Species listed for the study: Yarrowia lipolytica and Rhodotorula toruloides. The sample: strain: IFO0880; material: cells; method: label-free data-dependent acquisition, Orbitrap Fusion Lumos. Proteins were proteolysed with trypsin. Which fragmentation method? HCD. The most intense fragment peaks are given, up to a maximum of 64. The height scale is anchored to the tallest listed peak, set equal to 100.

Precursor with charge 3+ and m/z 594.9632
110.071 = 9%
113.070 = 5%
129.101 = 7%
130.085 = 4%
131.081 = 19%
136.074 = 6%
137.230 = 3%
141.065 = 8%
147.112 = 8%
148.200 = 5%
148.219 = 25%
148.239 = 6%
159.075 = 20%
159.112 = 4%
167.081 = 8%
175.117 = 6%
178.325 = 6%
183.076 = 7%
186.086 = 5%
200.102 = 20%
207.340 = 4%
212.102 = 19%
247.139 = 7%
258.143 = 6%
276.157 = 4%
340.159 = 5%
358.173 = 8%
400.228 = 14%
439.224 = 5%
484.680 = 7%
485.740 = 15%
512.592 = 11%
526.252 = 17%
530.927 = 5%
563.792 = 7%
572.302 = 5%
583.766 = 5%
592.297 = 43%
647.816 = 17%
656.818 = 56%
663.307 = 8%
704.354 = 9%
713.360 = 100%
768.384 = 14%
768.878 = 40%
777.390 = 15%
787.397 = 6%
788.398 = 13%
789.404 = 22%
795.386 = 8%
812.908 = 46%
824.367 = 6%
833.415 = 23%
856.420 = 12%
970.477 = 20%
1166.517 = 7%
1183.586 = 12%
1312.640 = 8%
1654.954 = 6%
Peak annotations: 147.112: y1 +K, 276.157: y2 +E, 439.224: y3 +Y, 526.252: y4 +S, 663.307: y5 +H, 833.415: y7 +GL, 970.477: y8 +H, 485.740: y8(2+), 563.792: y10(2+) +GV, 1183.586: y11 +G, 592.297: y11(2+), 1312.640: y12 +E, 656.818: y12(2+), 713.360: y13(2+) +L, 777.390: y14(2+) +Q, 812.908: y15(2+) +A, 856.420: y16(2+) +S, 159.075: b2 +AS, 358.173: b4 +AQ, 129.101: y1-18, 130.085: y1-17, 258.143: y2-18, 647.816: y12-18(2+), 704.354: y13-18(2+), 768.384: y14-18(2+), 768.878: y14-17(2+), 141.065: b2-18, 212.102: b3-18, 340.159: b4-18, 131.081: a2, 200.102: internal-AQ, 110.071: imm. H, 136.074: imm. Y
Candidate sequences:
  ASAQLEGGVHGLHSYEK, 99%
Error: -1.1 ppm; Intensity explained: 75%; Backbone bonds with an ion: 14 of 16; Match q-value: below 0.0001; Precursor neutral mass: 1781.868 Da